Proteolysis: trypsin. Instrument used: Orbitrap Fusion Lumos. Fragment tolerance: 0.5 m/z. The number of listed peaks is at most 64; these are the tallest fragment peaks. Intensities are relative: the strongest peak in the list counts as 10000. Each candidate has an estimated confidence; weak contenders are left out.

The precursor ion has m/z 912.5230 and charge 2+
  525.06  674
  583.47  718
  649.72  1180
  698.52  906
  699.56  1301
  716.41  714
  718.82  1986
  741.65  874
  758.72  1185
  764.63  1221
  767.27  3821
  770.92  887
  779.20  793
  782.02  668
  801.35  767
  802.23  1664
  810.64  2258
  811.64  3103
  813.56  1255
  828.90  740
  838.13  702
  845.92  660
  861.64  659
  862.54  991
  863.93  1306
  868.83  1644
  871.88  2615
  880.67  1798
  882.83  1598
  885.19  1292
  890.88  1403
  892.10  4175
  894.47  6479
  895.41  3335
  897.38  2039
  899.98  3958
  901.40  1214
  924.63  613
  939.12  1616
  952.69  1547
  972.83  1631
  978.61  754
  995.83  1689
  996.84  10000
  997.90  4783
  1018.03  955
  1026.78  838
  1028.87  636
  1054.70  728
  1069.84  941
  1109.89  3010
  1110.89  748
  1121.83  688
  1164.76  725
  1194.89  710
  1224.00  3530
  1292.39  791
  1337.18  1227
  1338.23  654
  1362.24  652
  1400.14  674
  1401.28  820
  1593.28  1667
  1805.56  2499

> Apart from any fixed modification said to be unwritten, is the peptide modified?
No modification to report.

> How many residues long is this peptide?
It contains 18 residues.

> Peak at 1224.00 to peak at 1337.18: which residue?
Measured gap 113.18 versus residue mass 113.08: a match to leucine or isoleucine (L/I).

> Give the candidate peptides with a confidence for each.
FGSPVLNLPEAAILAVGR
Reliability: 0.99

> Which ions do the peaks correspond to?
699.56 y_7
770.92 y_8
899.98 y_9
996.84 y_10
1109.89 y_11
1224.00 y_12
1337.18 y_13
718.82 y_14^2
767.27 y_15^2
828.90 b_8
1054.70 b_10
1593.28 b_16
882.83 y_9-NH3
583.47 b_6-H2O
698.52 b_7-NH3
811.64 b_8-NH3
1026.78 a_10
810.64 b_8-H2O or y_16^2
997.90 y_10 M+1
1110.89 y_11 M+1
1338.23 y_13 M+1

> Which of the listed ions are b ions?
b8, b10 and b16.